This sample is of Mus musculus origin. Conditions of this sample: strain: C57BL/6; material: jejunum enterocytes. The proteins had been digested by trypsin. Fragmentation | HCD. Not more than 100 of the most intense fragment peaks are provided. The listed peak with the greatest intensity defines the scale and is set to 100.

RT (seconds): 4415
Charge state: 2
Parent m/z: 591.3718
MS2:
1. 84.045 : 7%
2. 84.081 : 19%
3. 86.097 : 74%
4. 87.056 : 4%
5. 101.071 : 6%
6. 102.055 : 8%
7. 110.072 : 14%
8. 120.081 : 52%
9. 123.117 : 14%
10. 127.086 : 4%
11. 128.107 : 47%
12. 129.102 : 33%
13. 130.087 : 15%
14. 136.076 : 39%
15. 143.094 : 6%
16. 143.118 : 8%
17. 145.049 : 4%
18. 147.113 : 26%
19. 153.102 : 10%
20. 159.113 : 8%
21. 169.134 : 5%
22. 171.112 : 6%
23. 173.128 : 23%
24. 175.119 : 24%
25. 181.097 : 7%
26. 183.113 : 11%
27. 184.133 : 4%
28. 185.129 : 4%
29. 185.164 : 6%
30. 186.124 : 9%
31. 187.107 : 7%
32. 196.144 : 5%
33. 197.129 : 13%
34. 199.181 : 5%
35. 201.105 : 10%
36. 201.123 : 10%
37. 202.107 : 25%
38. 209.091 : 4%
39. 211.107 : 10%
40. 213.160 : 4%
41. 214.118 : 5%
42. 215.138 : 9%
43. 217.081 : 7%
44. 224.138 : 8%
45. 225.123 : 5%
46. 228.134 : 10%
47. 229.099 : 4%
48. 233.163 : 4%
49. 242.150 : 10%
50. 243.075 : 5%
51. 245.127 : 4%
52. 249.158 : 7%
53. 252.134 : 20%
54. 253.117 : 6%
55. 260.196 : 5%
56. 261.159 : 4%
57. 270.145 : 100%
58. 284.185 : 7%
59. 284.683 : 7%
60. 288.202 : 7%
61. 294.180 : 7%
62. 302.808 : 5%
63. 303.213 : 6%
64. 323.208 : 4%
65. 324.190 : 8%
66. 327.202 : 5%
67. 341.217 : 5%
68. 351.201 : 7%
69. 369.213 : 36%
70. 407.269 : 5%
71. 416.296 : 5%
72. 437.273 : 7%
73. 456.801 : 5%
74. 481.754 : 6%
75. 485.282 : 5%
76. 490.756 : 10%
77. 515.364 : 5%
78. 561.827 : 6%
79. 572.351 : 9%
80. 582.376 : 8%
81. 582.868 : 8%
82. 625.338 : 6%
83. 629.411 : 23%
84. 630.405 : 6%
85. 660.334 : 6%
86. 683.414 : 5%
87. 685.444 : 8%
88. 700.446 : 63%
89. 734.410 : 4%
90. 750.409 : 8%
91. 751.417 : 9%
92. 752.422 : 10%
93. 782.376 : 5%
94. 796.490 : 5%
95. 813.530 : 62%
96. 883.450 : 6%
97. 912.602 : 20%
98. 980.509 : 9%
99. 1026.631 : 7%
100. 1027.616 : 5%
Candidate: [+42.0106]-LNVLANVIRK (0.80); alternatively something unlisted (0.20)
Observed mass: 1180.729 Da
Peak identities: y1 147.113, y2 303.213, y3 416.296, y4 515.364, y5 629.411, y6 700.446, y7 813.530, y7++ 407.269, y8 912.602, y8++ 456.801, y9 1026.631, b2 270.145, b3 369.213, y1-H2O 129.102, y1-NH3 130.087, y6-NH3 683.414, b2-H2O 252.134, b2-NH3 253.117, b3-H2O 351.201, a1 128.107, a2 242.150, a3 341.217, int(LA) 185.129, int(VL-CO) 185.164, int(NV-CO) 186.124, int(VL) 213.160, int(NV) 214.118, int(NVL) 327.202, immonium K-NH3 84.081, immonium L/I 86.097, immonium N 87.056